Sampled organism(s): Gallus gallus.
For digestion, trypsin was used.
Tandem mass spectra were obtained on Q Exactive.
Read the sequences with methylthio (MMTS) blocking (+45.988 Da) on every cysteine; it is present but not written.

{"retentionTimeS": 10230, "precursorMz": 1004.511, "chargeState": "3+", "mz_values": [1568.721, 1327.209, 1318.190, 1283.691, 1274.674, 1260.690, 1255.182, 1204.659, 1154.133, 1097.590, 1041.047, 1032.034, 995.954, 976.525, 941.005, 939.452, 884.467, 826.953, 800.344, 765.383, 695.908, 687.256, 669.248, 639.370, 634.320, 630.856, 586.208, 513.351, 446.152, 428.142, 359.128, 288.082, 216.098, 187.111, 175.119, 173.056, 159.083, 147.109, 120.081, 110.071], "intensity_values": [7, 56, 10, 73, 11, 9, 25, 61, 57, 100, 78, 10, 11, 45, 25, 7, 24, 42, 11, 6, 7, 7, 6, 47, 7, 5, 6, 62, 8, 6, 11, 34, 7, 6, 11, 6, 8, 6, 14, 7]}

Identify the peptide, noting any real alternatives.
{"DGN[Deamidated]ASGTTLLEALDCILPPTRPTDKPLR": "98%"}

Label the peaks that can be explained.
- b2+, 173.056
- y1+, 175.119
- int(ASG), 216.098
- b3+, 288.082
- b5-H2O+, 428.142
- b5+, 446.152
- y4+, 513.351
- b7-H2O+, 586.208
- y11-NH3++, 630.856
- y11++, 639.370
- b8-H2O+, 687.256
- y12++, 695.908
- b9-H2O+, 800.344
- y14++, 826.953
- y15++, 884.467
- y16++, 941.005
- y17++, 976.525
- y18-H2O++, 1032.034
- y18++, 1041.047
- y19++, 1097.590
- y20++, 1154.133
- y21++, 1204.659
- y22++, 1255.182
- y23++, 1283.691
- y24-H2O++, 1318.190
- y24++, 1327.209

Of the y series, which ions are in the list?
y1, y4, y11, y12, y14, y15, y16, y17, y18, y19, y20, y21, y22, y23 and y24.